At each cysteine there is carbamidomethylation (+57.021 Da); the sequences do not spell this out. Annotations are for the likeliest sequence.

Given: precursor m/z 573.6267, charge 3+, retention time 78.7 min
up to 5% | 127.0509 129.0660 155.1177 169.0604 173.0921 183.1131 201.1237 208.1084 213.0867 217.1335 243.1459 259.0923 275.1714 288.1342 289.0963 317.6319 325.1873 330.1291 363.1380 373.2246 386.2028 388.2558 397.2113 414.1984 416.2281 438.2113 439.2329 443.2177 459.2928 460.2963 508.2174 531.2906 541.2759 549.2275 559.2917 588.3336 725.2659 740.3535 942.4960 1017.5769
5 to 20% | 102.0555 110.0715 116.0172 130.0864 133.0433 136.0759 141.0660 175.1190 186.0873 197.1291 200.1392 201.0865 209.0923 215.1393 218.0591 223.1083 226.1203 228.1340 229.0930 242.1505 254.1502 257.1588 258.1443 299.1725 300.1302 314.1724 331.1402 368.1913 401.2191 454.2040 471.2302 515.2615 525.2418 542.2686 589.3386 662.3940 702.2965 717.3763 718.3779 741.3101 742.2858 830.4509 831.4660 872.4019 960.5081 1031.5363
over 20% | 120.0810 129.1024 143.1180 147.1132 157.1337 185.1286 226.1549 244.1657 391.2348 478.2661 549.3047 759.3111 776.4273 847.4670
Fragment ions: imm. F (120.08) | y1-H2O (129.10) | y1-NH3 (130.09) | imm. C(cam) (133.04) | y1 (147.11) | internal IA-CO (157.13) | internal IA (185.13) | internal NA (186.09) | internal NL-CO (200.14) | internal CG (218.06) | b2-NH3 (226.12) | y2-H2O (226.15) | internal NL (228.13) | internal NN (229.09) | internal GIA (242.15) | b2 (243.15) | y2 (244.17) | internal ACG (289.10) | internal IAN (299.17) | internal NNA (300.13) | y3-H2O (373.22) | internal NLAS (386.20) | y3 (391.23) | b4-NH3 (454.20) | b4 (471.23) | y4 (478.27) | b5-NH3 (525.24) | y5-H2O (531.29) | b5 (542.27) | y5 (549.30) | y6 (662.39) | b6 (702.30) | b7-H2O (741.31) | b7-NH3 (742.29) | b7 (759.31) | y7 (776.43) | y8-NH3 (830.45) | y8 (847.47) | b8 (872.40) | y10 (1017.58)
Potential peptides: {"NKNNACGIANLASFPK": "very high, 99%"}
Mods: only the fixed ones; Elemental formula: C73H119N23O23S; Source protein: Cathepsin K (CTSK, P43235); Location: 313-328; Precursor neutral mass: 1717.858 Da

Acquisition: Sample source (organism): Homo sapiens. Proteome profiling of primary human dermal fibroblasts and endothelial cells stimulated with interleukin 1-beta, fractionated into secreted, cytoplasmic and nuclear proteins, to define cell type-specific inflammatory signatures. This dataset holds the nuclear protein fraction of stimulated fibroblasts only. Conditions of this sample: material: fibroblast cells; treatment: interleukin 1-beta; extract: nuclear protein fraction; method: data-dependent LC-MS/MS, Q Exactive, label-free. Proteins were digested with trypsin. Tandem mass spectra were obtained by HCD.